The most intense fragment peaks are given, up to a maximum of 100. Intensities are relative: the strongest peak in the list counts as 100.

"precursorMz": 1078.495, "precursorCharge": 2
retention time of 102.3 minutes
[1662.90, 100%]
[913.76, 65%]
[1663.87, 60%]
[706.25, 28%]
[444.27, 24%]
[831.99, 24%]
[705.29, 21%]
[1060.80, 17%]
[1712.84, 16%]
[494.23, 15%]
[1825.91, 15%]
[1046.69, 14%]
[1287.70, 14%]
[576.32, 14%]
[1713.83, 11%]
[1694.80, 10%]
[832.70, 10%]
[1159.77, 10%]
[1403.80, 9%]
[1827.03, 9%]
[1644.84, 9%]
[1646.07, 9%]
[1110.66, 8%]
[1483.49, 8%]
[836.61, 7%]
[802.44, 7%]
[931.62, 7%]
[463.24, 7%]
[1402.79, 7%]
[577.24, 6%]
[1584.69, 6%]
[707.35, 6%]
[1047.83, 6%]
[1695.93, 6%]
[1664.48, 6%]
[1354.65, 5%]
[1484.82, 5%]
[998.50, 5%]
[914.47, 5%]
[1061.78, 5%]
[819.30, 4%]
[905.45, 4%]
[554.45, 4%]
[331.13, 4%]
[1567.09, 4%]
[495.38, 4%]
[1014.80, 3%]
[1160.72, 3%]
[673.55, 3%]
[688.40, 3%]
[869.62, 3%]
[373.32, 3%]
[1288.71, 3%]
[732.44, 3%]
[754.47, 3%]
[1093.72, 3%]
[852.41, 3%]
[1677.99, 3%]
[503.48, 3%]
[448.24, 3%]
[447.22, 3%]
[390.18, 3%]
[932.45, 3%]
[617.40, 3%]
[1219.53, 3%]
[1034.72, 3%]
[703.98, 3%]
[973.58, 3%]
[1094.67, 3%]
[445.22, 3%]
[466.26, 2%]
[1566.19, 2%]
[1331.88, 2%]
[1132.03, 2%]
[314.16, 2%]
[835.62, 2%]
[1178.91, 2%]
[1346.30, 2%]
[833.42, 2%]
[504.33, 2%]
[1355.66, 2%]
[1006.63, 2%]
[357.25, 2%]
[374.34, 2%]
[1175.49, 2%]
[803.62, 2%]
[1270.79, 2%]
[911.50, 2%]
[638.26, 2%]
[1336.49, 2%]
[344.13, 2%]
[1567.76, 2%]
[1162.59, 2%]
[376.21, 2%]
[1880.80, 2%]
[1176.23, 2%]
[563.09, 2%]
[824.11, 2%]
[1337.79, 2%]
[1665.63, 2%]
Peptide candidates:
  [+57.0215]-SWYPYDQLDEETQPTVK: 65%
  something else: 35%
Observed mass: 2154.975 Da
Marked peaks: 331.13 = b2, 444.27 = y4, 445.22 = y4 isotope, 494.23 = b3, 495.38 = b3 isotope, 554.45 = y5-18, 673.55 = y6, 754.47 = b5, 802.44 = y7, 803.62 = y7 isotope, 831.99 = y14^2, 869.62 = b6, 913.76 = y15^2, 914.47 = y8-17, 931.62 = y8, 932.45 = y8 isotope, 1006.63 = y16^2, 1046.69 = y9, 1047.83 = y9 isotope, 1110.66 = b8, 1159.77 = y10, 1160.72 = y10 isotope, 1270.79 = y11-17, 1287.70 = y11, 1288.71 = y11 isotope, 1336.49 = b10-18, 1354.65 = b10, 1355.66 = b10 isotope, 1402.79 = y12, 1567.76 = b12-17, 1584.69 = b12, 1644.84 = y14-18, 1662.90 = y14, 1663.87 = y14 isotope, 1694.80 = b13-18, 1695.93 = b13-18 isotope, 1712.84 = b13, 1713.83 = b13 isotope, 1825.91 = y15, 1827.03 = y15 isotope

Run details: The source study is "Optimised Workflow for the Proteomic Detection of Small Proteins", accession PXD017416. Origin (species): Bacillus subtilis subsp. subtilis str. 168. The sample: strain: 168 trp+; material: cells; extract: trypsin digest; method: LTQ Orbitrap Elite, CID. Digestion: trypsin. For these spectra the fragmentation method was CID. The fragment scans are low resolution (about ±0.5 m/z).